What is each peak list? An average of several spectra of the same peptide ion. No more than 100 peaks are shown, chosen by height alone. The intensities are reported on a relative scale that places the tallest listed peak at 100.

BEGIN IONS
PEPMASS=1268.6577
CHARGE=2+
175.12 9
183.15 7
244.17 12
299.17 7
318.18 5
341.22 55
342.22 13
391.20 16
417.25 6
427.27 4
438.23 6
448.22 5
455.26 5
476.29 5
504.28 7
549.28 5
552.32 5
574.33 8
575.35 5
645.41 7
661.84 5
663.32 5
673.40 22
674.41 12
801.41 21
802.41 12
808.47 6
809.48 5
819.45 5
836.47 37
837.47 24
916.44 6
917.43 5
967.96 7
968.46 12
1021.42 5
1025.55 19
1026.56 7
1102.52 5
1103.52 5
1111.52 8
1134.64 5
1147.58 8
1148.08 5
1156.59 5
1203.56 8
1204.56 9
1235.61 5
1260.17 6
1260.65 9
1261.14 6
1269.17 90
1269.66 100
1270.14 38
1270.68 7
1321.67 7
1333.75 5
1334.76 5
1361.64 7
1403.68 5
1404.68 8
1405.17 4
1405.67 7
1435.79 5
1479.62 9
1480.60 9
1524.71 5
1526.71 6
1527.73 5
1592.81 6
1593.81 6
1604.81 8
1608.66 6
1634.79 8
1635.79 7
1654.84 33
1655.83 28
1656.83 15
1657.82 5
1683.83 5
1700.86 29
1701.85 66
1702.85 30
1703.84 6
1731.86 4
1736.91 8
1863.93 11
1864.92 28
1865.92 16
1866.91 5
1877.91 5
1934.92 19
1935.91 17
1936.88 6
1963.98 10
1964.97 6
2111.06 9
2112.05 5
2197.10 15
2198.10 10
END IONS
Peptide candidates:
* KQGLFVYPSLTVTWDGSTTNPPK | 99%
Mods: none | Protein: AMP nucleosidase (amn, P0AE12) | Location: 48-70 | Taxon: Escherichia coli | Order taken from the database: K1-L4, P8-L10, T11-V12, G16-T19, P22-K23
Annotated peaks: y2 at 244.17, internal QGL at 299.17, internal GLF at 318.18, y3 at 341.22, y3 isotope at 342.22, internal GLFV at 417.25, b4 at 427.27, y4-NH3 at 438.23, y4 at 455.26, b5 at 574.33, b5 isotope at 575.35, a6 at 645.41, b6 at 673.40, b6 isotope at 674.41, y8 at 801.41, y8 isotope at 802.41, a7 at 808.47, a7 isotope at 809.48, b7-NH3 at 819.45, b7 at 836.47, b7 isotope at 837.47, y9 at 916.44, y9 isotope at 917.43, y10 at 1102.52, y10 isotope at 1103.52, y11 at 1203.56, y11 isotope at 1204.56, precursor-NH3++ at 1260.17, precursor-NH3++ isotope at 1260.65, precursor-NH3++ 2nd isotope at 1261.14, b12 at 1333.75, b12 isotope at 1334.76, y13 at 1403.68, y13 isotope at 1404.68, y13 2nd isotope at 1405.67, y16-NH3 at 1683.83, y16 at 1700.86, y17 at 1863.93, b18-NH3 at 1963.98, b18-NH3 isotope at 1964.97

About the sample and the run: The specimen is from Escherichia coli. Precursors were fragmented using HCD.